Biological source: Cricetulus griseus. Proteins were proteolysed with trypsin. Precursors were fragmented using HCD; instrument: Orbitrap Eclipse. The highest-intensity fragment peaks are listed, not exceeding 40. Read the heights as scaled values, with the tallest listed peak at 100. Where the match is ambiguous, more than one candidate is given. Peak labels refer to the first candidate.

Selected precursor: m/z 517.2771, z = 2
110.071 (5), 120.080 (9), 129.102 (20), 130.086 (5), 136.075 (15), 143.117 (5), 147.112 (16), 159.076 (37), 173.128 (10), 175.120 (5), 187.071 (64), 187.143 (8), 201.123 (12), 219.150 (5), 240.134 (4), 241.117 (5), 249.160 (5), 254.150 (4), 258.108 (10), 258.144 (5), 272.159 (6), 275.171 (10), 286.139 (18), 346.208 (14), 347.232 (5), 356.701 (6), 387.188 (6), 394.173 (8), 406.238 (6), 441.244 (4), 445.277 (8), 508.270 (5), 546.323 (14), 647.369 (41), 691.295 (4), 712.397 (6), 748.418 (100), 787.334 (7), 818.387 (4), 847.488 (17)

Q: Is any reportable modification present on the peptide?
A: No reportable modification.

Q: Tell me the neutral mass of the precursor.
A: 1032.540 Da, the result of (m/z minus 1.00728) times 2.

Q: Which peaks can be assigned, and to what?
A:
147.112  y1 +K
275.171  y3 +GA
346.208  y4 +A
445.277  y5 +V
546.323  y6 +T
647.369  y7 +T
748.418  y8 +T
847.488  y9 +V
187.071  b2 +DA
286.139  b3 +V
387.188  b4 +T
129.102  y1-18
130.086  y1-17
201.123  y2-17
159.076  a2
258.144  a3
508.270  parent-18^2+
254.150  internal-AVT-18
272.159  internal-AVT

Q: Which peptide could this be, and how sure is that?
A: DAVTTTVAGAK
How sure: very strong
Other candidates: none